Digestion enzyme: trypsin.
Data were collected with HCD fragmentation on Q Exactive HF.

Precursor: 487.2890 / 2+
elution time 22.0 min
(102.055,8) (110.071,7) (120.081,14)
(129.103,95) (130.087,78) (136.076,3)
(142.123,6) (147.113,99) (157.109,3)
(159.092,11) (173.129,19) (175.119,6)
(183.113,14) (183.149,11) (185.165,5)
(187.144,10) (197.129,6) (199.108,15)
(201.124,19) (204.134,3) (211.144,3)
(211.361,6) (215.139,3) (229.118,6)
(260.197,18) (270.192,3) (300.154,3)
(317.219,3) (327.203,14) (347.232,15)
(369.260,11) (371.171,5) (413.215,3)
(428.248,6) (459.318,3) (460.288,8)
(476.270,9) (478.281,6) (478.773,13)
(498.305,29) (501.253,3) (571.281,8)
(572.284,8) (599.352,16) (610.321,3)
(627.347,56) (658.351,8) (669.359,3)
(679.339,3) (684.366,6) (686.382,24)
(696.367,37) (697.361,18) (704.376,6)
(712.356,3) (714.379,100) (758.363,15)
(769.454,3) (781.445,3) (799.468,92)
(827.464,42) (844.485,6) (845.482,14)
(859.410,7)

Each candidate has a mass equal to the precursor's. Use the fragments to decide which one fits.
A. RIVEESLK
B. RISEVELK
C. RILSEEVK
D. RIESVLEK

Answer A: RIVEESLK. Matched b and y ions per candidate: 11 for A, 6 for B, 5 for C and 4 for D.

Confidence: confident, 99%
Fragment matches: immonium E = 102.055; y1-H2O = 129.103; y1-NH3 = 130.087; y1 = 147.113; int(SL-CO) = 173.129; int(SL-H2O) = 183.113; int(SL) = 201.124; int(VE) = 229.118; y2 = 260.197; b2 = 270.192; y3 = 347.232; b3 = 369.260; y4 = 476.270; precursor-H2O++ = 478.281; precursor-NH3++ = 478.773; b4 = 498.305; a5 = 599.352; b5-NH3 = 610.321; b5 = 627.347; a6 = 686.382; b6-H2O = 696.367; y6 = 704.376; b6 = 714.379; a7 = 799.468; b7 = 827.464